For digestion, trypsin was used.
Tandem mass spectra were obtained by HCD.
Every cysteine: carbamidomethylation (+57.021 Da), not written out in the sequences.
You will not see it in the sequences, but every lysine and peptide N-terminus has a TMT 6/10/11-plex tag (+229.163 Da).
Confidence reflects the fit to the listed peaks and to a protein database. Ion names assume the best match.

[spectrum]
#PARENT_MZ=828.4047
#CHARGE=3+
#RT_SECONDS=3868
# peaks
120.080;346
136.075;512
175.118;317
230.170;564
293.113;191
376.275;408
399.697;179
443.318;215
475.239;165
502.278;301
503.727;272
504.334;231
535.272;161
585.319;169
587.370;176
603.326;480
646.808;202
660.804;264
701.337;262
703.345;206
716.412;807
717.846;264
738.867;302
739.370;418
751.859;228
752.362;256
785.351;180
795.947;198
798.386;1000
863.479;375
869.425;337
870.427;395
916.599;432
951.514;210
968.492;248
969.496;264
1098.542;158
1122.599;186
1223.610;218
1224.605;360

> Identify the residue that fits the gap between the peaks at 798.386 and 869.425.
Gap: 71.039 | Match: alanine (A) | Residue mass: 71.037

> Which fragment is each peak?
y6+ 798.39 | b5+ 716.41 | tag ion 230.17 | immonium Y 136.08 | b4+ 603.33 | b6+ 863.48 | immonium F 120.08 | y7+ 869.43 | y1+ 175.12 | b3+ 502.28 | y8+ isotope 969.50 | y5+ 701.34 | y8+ 968.49 | b10+ 1223.61 | int YE 293.11 | y6++ 399.70 | b4-H2O+ 585.32 | y3+ 475.24

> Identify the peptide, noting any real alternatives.
* NSATLFSASDYEVAPPEYHR	very high, 99%

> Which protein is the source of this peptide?
Mortality factor 4-like protein 1 (MORF4L1, Q9UBU8, Homo sapiens), residues 340 to 359 (shared; other genes: 1).

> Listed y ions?
y1, y3, y5, y6, y7 and y8.